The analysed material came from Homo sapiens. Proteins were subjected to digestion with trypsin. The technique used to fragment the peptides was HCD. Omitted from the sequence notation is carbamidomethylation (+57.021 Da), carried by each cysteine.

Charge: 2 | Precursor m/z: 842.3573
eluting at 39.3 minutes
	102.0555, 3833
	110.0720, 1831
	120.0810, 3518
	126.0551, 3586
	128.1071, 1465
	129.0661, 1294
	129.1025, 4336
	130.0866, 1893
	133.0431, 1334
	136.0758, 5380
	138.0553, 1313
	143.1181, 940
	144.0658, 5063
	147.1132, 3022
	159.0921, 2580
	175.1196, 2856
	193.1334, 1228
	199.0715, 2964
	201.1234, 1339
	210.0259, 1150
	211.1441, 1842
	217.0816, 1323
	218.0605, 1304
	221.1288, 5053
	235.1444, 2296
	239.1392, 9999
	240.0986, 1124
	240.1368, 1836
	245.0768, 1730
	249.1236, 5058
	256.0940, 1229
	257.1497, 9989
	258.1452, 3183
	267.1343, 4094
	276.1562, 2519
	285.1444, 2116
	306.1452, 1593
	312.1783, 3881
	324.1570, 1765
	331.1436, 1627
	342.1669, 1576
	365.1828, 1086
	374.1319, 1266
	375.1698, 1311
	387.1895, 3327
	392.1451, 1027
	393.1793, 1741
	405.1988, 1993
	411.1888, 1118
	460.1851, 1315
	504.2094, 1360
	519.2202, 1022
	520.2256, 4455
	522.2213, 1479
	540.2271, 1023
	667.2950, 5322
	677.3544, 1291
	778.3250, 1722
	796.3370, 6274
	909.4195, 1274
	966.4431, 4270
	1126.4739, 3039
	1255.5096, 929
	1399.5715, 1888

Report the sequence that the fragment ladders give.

Precursor record: m/z 842.3573 | charge 2+ | neutral mass 1682.700 Da.

From a start of water plus a proton (19.018), the y ions read from the C-terminal end:
y1 147.1132: +128.0954 = K
y2 276.1562: +129.0430 = E
y3 405.1988: +129.0426 = E
y4 520.2256: +115.0268 = D
y5 667.2950: +147.0694 = F
y6 796.3370: +129.0420 = E
y7 909.4195: +113.0825 = L/I
y8 966.4431: +57.0236 = G
y9 1126.4739: +160.0308 = C(+57.02)
y10 1255.5096: +129.0357 = E
y12 1399.5715: +144.0619 = a gap consistent with G + S
Final y -> MH+: 284.14 = a gap consistent with F + H

b ions: N-terminus first, starting mass one proton (1.007):
b2 285.1444: +284.1371 = a gap consistent with F + H
b3 342.1669: +57.0225 = G

b 342.1669 plus y 1255.5096 differs from the neutral mass plus two protons by 87.04 = S

Reading, N- to C-terminus: <284.1371>GSECGLEFDEEK (unresolved stretches are given as masses). L = Leu or Ile.

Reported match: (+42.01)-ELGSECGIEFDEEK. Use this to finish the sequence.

The gap of 284.1371 is (+42.01)-EL, calculated 284.137.
Whole peptide: calculated 1682.698 Da, measured 1682.700.

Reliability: 0.99
Ions assigned: 102.0555 is Imm-E, 120.0810 is Imm-F, 129.1025 is y1-H2O, 130.0866 is y1-NH3, 133.0431 is Imm-C(cam), 144.0658 is a1, 147.1132 is y1, 199.0715 is internal-SE-H2O, 217.0816 is internal-SE, 218.0605 is internal-CG, 245.0768 is internal-DE, 257.1497 is a2, 258.1452 is y2-H2O, 267.1343 is b2-H2O, 276.1562 is y2, 285.1444 is b2, 324.1570 is b3-H2O, 331.1436 is internal-CGI, 342.1669 is b3, 387.1895 is y3-H2O, 392.1451 is internal-EFD, 405.1988 is y3, 411.1888 is b4-H2O, 460.1851 is internal-ECGI, 520.2256 is y4, 540.2271 is b5-H2O, 667.2950 is y5, 778.3250 is y6-H2O, 796.3370 is y6, 909.4195 is y7, 966.4431 is y8, 1126.4739 is y9, 1255.5096 is y10, 1399.5715 is y12